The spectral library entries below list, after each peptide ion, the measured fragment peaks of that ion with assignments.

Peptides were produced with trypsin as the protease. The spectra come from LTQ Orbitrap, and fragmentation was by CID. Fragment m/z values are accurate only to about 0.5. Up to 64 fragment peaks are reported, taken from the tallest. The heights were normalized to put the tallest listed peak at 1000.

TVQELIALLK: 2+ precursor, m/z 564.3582
> 173.17 , 99 [a2]
> 201.12 , 127 [b2]
> 242.21 , 21 [y2-H2O]
> 260.31 , 65 [y2]
> 353.27 , 21
> 362.25 , 28
> 371.64 , 19
> 373.25 , 75 [y3]
> 433.23 , 54
> 434.25 , 67
> 439.11 , 28
> 443.19 , 20
> 444.44 , 180 [y4]
> 445.41 , 17 [y4+i]
> 455.36 , 430 [y8-H2O²⁺]
> 456.13 , 17
> 457.68 , 38
> 464.48 , 546 [y8²⁺]
> 467.46 , 39
> 488.06 , 28
> 494.70 , 40
> 504.57 , 25
> 514.07 , 34
> 528.09 , 51
> 539.82 , 23
> 546.46 , 48
> 547.32 , 39
> 550.63 , 26
> 553.63 , 112
> 555.64 , 50
> 557.56 , 62 [y5]
> 571.44 , 22 [b5]
> 626.78 , 30
> 666.48 , 19 [b6-H2O]
> 669.41 , 22
> 670.56 , 89 [y6]
> 677.70 , 77
> 684.51 , 90 [b6]
> 685.38 , 36 [b6+i]
> 696.07 , 35
> 710.67 , 17
> 720.79 , 25
> 721.41 , 20
> 738.62 , 17
> 743.11 , 45
> 745.49 , 28
> 755.59 , 42 [b7]
> 756.55 , 20 [b7+i]
> 765.53 , 24
> 799.73 , 218 [y7]
> 800.71 , 31 [y7+i]
> 850.56 , 76 [b8-H2O]
> 851.51 , 22
> 868.38 , 81 [b8]
> 869.55 , 41 [b8+i]
> 881.77 , 23
> 910.67 , 70 [y8-NH3]
> 927.65 , 1000 [y8]
> 928.69 , 419 [y8+i]
> 929.31 , 29
> 963.23 , 22
> 963.90 , 35
> 981.66 , 87 [b9]
> 982.61 , 71
Confidence: 0.99

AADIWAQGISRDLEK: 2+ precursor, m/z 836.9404
> 258.16 , 123 [b3]
> 276.24 , 81 [y2]
> 389.33 , 158 [y3]
> 486.53 , 93
> 504.36 , 99 [y4]
> 557.47 , 83 [b5]
> 558.46 , 93
> 606.35 , 215
> 607.12 , 1000
> 608.00 , 117
> 628.52 , 116
> 651.89 , 152 [y11²⁺]
> 652.60 , 134
> 660.55 , 95 [y5]
> 699.64 , 146 [b13²⁺ or y12-H2O²⁺]
> 706.72 , 98
> 708.48 , 766 [y12²⁺]
> 709.15 , 448
> 728.45 , 85 [a7]
> 730.55 , 76 [y6-NH3]
> 747.50 , 334 [y6]
> 748.55 , 86 [y6+i]
> 756.33 , 78 [b7]
> 765.94 , 79 [y13²⁺]
> 771.60 , 85
> 813.55 , 76 [b8]
> 819.28 , 109
> 820.03 , 102
> 828.07 , 90 [prec-H2O²⁺]
> 854.40 , 98
> 855.60 , 119
> 882.65 , 90
> 899.66 , 140
> 900.70 , 133
> 917.57 , 436 [y8]
> 918.67 , 133 [y8+i]
> 927.79 , 99
> 970.53 , 96
> 1010.64 , 87
> 1011.65 , 95
> 1027.84 , 198
> 1028.66 , 302
> 1029.64 , 83
> 1045.66 , 137 [y9]
> 1098.76 , 149
> 1099.83 , 135
> 1116.63 , 454 [y10]
> 1117.69 , 258 [y10+i]
> 1123.79 , 78
> 1155.53 , 94
> 1156.45 , 110
> 1169.68 , 148 [b11]
> 1211.75 , 177
> 1212.67 , 344
> 1213.68 , 153
> 1214.85 , 82
> 1284.67 , 558 [b12]
> 1285.66 , 287 [b12+i]
> 1302.85 , 204 [y11]
> 1303.74 , 189 [y11+i]
> 1397.67 , 253
> 1398.73 , 224
> 1526.70 , 395 [b14]
> 1527.72 , 424 [b14+i]
Confidence: 0.99

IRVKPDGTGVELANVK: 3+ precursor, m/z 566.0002
> 270.15 , 97
> 346.44 , 122
> 355.45 , 319 [b6²⁺]
> 369.59 , 94
> 382.27 , 105
> 425.56 , 122
> 431.65 , 179
> 438.38 , 317
> 444.78 , 96
> 465.55 , 309
> 466.52 , 132
> 480.64 , 112
> 481.55 , 97
> 489.61 , 161
> 494.82 , 929
> 495.46 , 102
> 497.55 , 193 [b4]
> 498.54 , 217
> 502.61 , 182
> 503.66 , 343 [b10-H2O²⁺]
> 508.87 , 192
> 509.63 , 99
> 512.52 , 115 [b10²⁺]
> 529.80 , 132
> 544.47 , 422 [y5]
> 545.77 , 94
> 548.88 , 169
> 550.53 , 99
> 551.63 , 132
> 553.78 , 219
> 554.39 , 1000
> 556.76 , 490
> 557.56 , 285
> 615.64 , 95
> 624.49 , 175
> 628.94 , 111
> 646.43 , 96
> 648.26 , 105
> 658.34 , 128
> 659.90 , 135
> 661.06 , 280
> 669.00 , 150 [b13²⁺]
> 673.48 , 542 [y6]
> 676.46 , 100
> 688.98 , 104
> 705.55 , 235
> 710.04 , 99
> 717.30 , 184
> 718.44 , 260
> 719.12 , 99
> 726.01 , 260 [b14²⁺]
> 726.75 , 103
> 753.28 , 309
> 762.06 , 150
> 766.62 , 152 [b7]
> 767.39 , 100
> 772.73 , 98 [y7]
> 775.62 , 181 [b15²⁺]
> 780.63 , 128
> 828.85 , 112
> 829.63 , 163 [y8]
> 874.69 , 109
> 875.57 , 334
> 987.59 , 134 [y10]
Confidence: 0.99

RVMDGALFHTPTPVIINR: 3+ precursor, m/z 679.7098
> 402.41 , 30 [y3]
> 500.58 , 60
> 502.39 , 543 [b4]
> 503.35 , 88 [b4+i]
> 506.00 , 37
> 514.59 , 326 [b9²⁺]
> 515.47 , 33
> 542.18 , 167
> 542.97 , 254
> 543.58 , 113
> 551.08 , 61
> 556.15 , 139 [b10-H2O²⁺]
> 557.18 , 27
> 564.90 , 592 [b10²⁺]
> 565.73 , 869
> 574.56 , 33 [y10²⁺]
> 587.82 , 48
> 604.73 , 151
> 627.36 , 35
> 630.36 , 55 [b6]
> 632.79 , 29
> 638.97 , 48
> 639.65 , 64
> 645.84 , 73
> 646.61 , 39
> 655.11 , 112 [b12-H2O²⁺]
> 659.36 , 140
> 660.15 , 27
> 662.17 , 84
> 664.18 , 65
> 665.45 , 136
> 668.26 , 925
> 711.54 , 215 [y6]
> 712.62 , 73
> 743.48 , 159 [b7]
> 744.52 , 47 [b7+i]
> 750.66 , 50
> 753.03 , 27
> 753.74 , 40
> 759.80 , 818
> 760.66 , 63
> 768.56 , 90 [y14²⁺]
> 769.27 , 118
> 809.79 , 108 [b15-H2O²⁺]
> 812.59 , 75 [y7]
> 813.66 , 25 [y7+i]
> 818.69 , 27 [b15²⁺]
> 862.63 , 53
> 866.57 , 53
> 890.56 , 389 [b8]
> 891.57 , 174
> 892.65 , 45
> 909.66 , 1000 [y8]
> 910.64 , 346 [y8+i]
> 911.74 , 48
> 923.25 , 78
> 932.05 , 45
> 932.69 , 37
> 980.96 , 36
> 1010.63 , 161 [y9]
> 1011.73 , 61 [y9+i]
> 1020.56 , 25
> 1027.43 , 31
> 1129.58 , 51
Confidence: 0.99